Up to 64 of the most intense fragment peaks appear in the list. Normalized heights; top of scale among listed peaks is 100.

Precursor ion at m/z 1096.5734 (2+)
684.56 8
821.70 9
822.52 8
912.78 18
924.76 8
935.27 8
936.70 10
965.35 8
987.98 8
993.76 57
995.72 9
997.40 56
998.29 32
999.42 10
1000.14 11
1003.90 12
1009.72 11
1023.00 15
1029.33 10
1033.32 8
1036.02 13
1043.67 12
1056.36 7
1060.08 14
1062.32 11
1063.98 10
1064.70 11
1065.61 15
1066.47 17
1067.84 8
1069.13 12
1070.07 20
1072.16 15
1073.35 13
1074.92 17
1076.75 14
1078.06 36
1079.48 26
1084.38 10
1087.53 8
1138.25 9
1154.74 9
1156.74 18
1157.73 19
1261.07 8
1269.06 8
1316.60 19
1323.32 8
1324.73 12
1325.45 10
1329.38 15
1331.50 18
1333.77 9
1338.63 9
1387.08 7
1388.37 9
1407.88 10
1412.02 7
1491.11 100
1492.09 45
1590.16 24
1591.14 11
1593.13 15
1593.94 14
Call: no reliable match
Neutral mass: 2191.132 Da

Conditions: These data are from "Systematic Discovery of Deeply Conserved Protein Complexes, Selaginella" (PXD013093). The sample was obtained from Selaginella moellendorffii. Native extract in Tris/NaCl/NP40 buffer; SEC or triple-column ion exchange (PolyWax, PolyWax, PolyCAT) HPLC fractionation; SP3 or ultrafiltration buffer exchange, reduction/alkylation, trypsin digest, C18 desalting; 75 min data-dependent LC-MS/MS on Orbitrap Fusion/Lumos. Sample details: run type: fraction series; material: green tissue; extract: native protein extract, size exclusion chromatography; fraction: SEC fraction 06. The enzyme used for digestion was trypsin. Data were collected on Orbitrap Fusion Lumos. Fragment m/z values are accurate only to about 0.5.